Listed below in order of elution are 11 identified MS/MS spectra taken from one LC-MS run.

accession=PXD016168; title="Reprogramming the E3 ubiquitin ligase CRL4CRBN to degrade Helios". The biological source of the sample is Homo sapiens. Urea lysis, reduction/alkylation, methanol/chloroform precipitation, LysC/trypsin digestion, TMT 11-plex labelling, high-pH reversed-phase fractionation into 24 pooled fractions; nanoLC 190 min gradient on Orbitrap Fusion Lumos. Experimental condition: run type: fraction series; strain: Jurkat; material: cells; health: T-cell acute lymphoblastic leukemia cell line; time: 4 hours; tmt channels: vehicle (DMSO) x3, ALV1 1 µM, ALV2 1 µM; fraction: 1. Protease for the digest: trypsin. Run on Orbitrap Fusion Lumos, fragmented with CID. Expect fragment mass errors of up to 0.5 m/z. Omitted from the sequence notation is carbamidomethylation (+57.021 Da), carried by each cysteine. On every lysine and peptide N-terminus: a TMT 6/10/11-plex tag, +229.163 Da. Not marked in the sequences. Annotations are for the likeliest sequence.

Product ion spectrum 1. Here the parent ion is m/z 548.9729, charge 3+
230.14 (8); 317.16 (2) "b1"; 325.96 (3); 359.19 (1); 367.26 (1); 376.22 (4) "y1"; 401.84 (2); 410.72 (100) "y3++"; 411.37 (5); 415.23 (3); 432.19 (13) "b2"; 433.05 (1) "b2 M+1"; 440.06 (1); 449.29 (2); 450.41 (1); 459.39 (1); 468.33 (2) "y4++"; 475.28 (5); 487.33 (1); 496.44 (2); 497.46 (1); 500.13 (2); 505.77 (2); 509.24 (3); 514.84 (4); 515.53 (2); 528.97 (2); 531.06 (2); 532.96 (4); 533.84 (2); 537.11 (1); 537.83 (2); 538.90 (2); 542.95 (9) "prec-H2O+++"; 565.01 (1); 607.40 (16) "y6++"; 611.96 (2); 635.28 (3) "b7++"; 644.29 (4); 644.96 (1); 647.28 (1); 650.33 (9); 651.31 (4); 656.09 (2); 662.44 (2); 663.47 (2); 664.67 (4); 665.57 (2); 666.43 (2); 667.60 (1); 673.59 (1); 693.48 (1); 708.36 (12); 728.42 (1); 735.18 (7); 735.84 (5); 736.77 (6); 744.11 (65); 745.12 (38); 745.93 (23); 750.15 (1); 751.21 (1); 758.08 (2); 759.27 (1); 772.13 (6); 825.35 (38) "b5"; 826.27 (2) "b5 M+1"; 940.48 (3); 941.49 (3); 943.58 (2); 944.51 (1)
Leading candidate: SDDYDSKK (almost certain, 99%)
Modifications: only the fixed ones
Monoisotopic mass: 1643.8975 Da
Share of listed intensity explained: 40%
Source protein: Cell cycle and apoptosis regulator protein 2 (CCAR2, Q8N163)
Observed mass: 1643.897 Da

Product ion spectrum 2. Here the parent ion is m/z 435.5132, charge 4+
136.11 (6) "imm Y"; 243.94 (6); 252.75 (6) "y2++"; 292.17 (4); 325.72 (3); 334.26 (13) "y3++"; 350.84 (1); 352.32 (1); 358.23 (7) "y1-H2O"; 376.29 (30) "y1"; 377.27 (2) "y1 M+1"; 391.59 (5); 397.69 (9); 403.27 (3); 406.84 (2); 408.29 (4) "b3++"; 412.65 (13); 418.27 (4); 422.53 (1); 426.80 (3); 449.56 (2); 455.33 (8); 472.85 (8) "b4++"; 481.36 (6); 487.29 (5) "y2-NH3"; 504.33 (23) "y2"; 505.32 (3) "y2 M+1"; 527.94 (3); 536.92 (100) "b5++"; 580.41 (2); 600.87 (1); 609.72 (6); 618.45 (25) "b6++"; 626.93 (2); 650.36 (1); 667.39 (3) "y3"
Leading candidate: KLDEQYQK (almost certain, 99%)
Modifications: only the fixed ones
Monoisotopic mass: 1738.0234 Da
Share of listed intensity explained: 74%
Source protein: Prefoldin subunit 3 (VBP1, P61758)
Observed mass: 1738.024 Da

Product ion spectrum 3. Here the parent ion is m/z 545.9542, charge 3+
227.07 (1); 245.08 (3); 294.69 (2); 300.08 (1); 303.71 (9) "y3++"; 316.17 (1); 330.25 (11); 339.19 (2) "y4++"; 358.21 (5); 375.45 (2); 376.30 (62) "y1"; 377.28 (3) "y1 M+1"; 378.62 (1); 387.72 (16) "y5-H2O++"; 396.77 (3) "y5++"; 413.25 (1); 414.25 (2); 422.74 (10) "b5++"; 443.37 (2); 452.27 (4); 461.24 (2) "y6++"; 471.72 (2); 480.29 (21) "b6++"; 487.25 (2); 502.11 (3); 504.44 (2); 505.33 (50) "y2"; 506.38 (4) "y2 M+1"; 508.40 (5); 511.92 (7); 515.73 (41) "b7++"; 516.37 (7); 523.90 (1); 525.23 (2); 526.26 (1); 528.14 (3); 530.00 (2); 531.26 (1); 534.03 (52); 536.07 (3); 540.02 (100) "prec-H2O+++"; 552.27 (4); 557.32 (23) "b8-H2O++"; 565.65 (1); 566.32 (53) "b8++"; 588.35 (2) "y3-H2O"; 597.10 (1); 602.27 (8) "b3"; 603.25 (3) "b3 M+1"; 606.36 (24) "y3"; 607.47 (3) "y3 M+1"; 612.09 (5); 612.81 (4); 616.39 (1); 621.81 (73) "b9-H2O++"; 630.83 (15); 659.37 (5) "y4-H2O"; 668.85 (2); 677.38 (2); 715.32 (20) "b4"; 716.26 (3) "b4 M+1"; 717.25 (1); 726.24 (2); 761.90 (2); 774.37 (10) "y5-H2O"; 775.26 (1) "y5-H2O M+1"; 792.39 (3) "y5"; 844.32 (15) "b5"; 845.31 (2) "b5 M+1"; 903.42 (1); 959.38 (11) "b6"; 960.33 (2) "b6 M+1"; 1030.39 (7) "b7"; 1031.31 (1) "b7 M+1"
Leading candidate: EENIEDATEK (almost certain, 99%)
Modifications: only the fixed ones
Monoisotopic mass: 1634.8405 Da
Share of listed intensity explained: 77%
Source protein: High mobility group nucleosome-binding domain-containing protein 5 (HMGN5, P82970)
Observed mass: 1634.841 Da

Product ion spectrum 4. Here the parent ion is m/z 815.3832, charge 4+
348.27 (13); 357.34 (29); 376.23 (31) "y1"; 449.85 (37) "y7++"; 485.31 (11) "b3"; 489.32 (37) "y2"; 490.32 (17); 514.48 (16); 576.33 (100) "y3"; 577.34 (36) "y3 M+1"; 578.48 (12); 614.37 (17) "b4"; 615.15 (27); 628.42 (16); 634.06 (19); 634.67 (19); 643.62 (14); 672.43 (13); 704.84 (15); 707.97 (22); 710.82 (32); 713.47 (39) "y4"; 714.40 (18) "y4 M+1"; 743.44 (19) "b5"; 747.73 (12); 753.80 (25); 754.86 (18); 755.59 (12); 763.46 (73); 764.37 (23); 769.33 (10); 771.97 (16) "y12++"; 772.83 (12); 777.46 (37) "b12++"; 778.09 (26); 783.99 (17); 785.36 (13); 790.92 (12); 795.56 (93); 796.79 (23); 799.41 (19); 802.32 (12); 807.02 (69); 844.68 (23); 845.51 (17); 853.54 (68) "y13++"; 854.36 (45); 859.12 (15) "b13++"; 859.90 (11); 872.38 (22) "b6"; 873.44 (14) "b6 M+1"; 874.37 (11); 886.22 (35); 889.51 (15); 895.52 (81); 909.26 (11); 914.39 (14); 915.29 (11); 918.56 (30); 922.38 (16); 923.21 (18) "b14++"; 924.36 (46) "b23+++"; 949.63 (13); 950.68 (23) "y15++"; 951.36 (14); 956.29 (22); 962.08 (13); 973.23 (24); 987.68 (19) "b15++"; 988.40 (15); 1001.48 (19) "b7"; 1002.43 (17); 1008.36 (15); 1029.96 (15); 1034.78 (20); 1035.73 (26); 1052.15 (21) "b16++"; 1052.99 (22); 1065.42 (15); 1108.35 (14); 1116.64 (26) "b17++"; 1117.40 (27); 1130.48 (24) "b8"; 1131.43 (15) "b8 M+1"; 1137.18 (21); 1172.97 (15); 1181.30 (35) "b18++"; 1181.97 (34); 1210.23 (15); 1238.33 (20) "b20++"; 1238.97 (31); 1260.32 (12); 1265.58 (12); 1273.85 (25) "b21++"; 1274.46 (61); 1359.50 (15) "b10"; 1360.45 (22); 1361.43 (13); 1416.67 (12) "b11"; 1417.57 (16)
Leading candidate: IAAEEEEENDGHYQEEEEGGAHSLK (almost certain, 99%)
Modifications: only the fixed ones
Monoisotopic mass: 3257.5002 Da
Share of listed intensity explained: 34%
Source protein: Autophagy-related protein 2 homolog B (ATG2B, Q96BY7)
Observed mass: 3257.504 Da

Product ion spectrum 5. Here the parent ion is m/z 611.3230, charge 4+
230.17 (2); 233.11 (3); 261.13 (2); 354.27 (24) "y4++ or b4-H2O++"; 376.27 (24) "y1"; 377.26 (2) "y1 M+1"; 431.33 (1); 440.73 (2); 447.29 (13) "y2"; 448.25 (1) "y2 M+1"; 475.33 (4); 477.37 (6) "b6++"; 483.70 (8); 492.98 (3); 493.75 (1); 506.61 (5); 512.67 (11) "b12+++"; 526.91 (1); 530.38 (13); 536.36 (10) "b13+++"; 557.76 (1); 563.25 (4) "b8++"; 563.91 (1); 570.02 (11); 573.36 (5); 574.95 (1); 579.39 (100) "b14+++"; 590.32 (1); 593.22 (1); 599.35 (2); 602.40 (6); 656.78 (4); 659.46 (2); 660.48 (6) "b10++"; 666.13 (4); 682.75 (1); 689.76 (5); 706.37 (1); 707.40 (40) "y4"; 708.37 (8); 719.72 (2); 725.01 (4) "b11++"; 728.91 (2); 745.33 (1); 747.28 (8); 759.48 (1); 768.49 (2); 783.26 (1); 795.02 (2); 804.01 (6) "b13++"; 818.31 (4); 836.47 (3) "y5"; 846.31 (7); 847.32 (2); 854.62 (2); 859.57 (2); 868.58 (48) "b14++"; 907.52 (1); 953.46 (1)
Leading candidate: LREPLDGDGHESAEPYAK (almost certain, 99%)
Modifications: only the fixed ones
Monoisotopic mass: 2441.2592 Da
Share of listed intensity explained: 69%
Source protein: Ribonuclease H1 (RNASEH1, O60930)
Observed mass: 2441.263 Da

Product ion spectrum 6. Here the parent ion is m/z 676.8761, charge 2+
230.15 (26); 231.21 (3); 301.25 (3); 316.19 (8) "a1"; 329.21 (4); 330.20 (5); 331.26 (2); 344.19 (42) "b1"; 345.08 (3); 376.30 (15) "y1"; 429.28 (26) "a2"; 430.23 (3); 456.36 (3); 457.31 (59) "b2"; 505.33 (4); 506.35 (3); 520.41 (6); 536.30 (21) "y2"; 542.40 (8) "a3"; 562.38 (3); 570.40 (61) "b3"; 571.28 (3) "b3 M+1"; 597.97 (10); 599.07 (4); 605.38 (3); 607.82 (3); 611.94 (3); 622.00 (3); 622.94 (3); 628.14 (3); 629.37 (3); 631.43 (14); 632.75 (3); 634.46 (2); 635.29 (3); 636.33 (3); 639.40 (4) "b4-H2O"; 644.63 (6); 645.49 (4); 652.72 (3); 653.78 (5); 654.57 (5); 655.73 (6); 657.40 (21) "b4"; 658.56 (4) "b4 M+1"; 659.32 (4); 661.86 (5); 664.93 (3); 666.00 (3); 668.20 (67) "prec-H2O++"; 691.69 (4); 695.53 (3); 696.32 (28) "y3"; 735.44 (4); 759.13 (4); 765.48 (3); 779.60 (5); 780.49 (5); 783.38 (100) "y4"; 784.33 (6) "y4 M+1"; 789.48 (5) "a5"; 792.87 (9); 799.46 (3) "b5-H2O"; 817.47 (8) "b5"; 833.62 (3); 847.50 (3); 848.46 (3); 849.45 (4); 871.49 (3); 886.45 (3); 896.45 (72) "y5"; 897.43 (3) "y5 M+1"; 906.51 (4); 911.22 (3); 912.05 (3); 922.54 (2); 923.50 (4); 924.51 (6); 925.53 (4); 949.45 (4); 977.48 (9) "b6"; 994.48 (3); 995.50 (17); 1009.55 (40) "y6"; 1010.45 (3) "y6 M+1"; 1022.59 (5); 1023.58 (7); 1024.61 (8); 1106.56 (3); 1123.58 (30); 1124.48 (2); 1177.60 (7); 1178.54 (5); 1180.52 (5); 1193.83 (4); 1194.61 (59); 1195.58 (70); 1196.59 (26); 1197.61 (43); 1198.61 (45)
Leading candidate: NLLSCCK (highly likely, 90%); NILSCCK (less likely, 10%)
Modifications: only the fixed ones
Monoisotopic mass: 1351.7358 Da
Share of listed intensity explained: 51%
Observed mass: 1351.738 Da

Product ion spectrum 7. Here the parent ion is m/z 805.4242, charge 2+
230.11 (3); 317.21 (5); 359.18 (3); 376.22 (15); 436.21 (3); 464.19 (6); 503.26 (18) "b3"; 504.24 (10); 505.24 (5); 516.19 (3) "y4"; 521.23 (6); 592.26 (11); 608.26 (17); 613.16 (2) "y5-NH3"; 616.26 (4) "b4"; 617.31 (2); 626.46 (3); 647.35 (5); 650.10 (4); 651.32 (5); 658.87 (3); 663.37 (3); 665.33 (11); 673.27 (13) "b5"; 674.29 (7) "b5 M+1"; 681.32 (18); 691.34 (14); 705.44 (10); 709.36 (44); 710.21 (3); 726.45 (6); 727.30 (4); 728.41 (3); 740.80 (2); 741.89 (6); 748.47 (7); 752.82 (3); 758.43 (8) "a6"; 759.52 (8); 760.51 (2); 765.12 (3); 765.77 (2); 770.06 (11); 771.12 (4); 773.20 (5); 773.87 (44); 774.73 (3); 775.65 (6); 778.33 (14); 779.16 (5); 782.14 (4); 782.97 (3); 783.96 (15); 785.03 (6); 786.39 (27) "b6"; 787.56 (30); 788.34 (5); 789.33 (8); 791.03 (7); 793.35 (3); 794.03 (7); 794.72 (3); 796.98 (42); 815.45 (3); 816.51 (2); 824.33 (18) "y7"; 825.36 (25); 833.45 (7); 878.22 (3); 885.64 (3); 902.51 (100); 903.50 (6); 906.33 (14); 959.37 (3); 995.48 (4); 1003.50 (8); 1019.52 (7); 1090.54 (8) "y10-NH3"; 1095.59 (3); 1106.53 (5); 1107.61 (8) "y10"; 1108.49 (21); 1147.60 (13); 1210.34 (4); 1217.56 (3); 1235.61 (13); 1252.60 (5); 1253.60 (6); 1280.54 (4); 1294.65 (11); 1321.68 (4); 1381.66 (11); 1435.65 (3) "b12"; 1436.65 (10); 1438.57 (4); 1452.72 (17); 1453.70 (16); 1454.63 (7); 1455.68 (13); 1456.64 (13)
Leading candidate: TGDLGIPPNPEDR (almost certain, 98%)
Modifications: only the fixed ones
Monoisotopic mass: 1608.8310 Da
Share of listed intensity explained: 12%
Source protein: Splicing factor 1 (SF1, Q15637)
Observed mass: 1608.834 Da

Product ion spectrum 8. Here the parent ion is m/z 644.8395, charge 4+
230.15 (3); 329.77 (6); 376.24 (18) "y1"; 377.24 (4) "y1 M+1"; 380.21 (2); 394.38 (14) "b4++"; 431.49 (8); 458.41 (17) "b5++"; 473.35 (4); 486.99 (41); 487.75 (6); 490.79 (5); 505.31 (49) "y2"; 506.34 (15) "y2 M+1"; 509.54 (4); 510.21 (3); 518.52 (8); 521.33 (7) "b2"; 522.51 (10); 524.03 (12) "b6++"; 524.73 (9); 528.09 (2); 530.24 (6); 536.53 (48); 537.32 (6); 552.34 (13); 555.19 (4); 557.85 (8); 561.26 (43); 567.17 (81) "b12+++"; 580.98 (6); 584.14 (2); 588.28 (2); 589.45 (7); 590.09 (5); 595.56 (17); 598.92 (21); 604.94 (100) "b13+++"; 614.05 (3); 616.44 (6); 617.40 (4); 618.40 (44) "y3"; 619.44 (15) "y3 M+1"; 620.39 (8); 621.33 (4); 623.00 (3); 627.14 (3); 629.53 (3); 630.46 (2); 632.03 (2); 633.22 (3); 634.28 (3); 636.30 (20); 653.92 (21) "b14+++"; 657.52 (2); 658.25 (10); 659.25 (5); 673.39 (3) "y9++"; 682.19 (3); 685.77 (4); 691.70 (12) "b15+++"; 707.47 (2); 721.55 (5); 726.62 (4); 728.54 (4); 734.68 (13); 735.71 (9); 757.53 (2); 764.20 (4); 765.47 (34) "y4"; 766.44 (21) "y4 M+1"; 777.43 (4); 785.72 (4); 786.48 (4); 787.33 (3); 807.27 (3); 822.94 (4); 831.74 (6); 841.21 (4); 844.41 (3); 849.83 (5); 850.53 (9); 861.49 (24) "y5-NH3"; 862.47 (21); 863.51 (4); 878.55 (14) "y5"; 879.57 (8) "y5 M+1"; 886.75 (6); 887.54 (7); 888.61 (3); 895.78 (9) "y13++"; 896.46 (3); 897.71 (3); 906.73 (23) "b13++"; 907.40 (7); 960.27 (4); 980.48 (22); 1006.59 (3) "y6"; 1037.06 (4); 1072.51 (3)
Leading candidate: YQHEQMNATHTQLFLEK (almost certain, 99%)
Modifications: only the fixed ones
Monoisotopic mass: 2575.3259 Da
Share of listed intensity explained: 49%
Source protein: Thyroid receptor-interacting protein 11 (TRIP11, Q15643)
Observed mass: 2575.329 Da

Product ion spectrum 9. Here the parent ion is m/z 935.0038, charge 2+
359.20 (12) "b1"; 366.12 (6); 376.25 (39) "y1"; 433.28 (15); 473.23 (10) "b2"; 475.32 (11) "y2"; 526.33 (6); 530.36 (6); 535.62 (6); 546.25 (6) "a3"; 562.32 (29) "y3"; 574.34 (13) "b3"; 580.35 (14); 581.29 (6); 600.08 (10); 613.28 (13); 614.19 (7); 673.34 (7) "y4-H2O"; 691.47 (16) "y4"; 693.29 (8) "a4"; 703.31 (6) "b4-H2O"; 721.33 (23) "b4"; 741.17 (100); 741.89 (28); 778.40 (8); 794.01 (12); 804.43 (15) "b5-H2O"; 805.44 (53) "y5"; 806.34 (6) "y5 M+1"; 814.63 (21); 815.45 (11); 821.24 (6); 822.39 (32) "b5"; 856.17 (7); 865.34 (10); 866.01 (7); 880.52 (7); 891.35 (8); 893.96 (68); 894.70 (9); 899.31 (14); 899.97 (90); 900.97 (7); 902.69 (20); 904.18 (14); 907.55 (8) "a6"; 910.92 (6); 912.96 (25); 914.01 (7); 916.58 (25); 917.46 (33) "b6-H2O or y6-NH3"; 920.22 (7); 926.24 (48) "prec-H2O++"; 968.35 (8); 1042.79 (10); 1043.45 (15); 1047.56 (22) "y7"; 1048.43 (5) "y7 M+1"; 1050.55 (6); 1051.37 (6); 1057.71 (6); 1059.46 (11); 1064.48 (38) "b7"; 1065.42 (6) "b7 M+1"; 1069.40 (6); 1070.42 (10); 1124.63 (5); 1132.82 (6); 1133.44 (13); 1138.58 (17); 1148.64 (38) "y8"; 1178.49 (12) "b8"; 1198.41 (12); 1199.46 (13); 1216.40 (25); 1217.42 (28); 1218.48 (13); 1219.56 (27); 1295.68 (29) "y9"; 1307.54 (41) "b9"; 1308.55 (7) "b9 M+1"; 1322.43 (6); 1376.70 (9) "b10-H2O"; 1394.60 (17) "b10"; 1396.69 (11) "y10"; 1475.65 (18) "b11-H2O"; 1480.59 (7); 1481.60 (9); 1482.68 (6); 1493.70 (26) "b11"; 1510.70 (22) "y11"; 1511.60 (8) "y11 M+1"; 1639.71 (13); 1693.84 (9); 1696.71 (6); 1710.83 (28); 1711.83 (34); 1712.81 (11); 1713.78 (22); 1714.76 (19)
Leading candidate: ENTFTIENESVK (almost certain, 99%)
Modifications: only the fixed ones
Monoisotopic mass: 1867.9933 Da
Share of listed intensity explained: 40%
Source protein: Elongator complex protein 2 (ELP2, Q6IA86)
Observed mass: 1867.993 Da

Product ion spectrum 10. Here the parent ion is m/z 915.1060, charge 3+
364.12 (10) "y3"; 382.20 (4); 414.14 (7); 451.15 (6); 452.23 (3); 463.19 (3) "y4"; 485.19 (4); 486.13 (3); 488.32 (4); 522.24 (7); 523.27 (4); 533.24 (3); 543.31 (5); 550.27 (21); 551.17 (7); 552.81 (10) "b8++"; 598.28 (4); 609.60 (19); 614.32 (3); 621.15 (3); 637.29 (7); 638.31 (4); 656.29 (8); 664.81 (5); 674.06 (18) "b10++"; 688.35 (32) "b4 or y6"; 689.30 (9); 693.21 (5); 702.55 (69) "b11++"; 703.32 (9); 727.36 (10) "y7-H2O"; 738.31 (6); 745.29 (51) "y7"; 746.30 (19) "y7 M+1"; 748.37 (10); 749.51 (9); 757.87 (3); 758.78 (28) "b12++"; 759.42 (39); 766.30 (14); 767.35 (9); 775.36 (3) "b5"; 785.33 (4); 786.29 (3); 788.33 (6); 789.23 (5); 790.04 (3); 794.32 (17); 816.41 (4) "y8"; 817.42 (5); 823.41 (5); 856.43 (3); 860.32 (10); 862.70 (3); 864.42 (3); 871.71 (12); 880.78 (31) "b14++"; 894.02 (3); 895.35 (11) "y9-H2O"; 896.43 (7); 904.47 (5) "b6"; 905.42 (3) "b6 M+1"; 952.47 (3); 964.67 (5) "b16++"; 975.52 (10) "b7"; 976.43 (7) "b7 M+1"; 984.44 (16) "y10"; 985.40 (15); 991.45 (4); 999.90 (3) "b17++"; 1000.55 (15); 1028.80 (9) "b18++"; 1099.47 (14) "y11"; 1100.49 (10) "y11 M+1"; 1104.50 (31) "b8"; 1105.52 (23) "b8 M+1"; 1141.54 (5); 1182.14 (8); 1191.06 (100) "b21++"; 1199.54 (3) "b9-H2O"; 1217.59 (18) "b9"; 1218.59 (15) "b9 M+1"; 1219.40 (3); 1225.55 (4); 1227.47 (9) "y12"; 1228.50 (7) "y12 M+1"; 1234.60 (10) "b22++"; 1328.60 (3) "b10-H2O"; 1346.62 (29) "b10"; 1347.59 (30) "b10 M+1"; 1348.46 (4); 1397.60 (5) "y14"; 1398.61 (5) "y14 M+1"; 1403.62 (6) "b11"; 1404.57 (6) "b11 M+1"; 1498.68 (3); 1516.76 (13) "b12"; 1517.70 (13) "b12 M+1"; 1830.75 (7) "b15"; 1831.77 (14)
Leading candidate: ESLESEAELEGLQDAPAGPQVSEE (almost certain, 99%)
Modifications: only the fixed ones
Monoisotopic mass: 2742.2922 Da
Share of listed intensity explained: 63%
Source protein: Ankyrin repeat and MYND domain-containing protein 2 (ANKMY2, Q8IV38)
Observed mass: 2742.296 Da

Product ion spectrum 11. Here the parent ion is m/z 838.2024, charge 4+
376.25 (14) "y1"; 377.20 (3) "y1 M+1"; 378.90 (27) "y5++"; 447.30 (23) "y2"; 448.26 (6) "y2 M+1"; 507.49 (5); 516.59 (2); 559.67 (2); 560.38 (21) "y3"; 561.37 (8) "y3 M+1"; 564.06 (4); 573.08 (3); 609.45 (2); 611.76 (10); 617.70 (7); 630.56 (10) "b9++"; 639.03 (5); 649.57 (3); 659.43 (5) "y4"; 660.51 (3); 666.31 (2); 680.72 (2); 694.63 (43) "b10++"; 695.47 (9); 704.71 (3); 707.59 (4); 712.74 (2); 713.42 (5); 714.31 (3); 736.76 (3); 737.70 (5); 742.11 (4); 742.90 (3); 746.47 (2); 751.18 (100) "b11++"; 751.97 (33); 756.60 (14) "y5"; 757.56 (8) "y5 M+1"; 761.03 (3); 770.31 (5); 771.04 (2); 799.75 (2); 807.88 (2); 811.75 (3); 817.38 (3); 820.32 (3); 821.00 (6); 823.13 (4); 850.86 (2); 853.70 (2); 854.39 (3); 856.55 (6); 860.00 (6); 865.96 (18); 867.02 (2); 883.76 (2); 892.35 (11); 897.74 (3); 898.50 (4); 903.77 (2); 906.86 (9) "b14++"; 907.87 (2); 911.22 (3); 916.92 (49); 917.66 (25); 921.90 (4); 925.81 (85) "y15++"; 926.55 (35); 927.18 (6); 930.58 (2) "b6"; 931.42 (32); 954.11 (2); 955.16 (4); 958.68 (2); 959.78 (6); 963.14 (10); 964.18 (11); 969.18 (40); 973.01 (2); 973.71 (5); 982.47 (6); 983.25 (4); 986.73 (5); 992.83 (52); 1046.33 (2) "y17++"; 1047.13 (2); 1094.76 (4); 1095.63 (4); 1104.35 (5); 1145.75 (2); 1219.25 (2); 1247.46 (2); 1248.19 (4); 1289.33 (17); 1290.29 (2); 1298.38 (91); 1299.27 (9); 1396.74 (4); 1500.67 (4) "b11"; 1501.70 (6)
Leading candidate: HFAESETLDQLPLTNPEHFGTPVIAK (almost certain, 99%)
Modifications: only the fixed ones
Monoisotopic mass: 3348.7760 Da
Share of listed intensity explained: 36%
Source protein: AT-rich interactive domain-containing protein 4A (ARID4A, P29374)
Observed mass: 3348.780 Da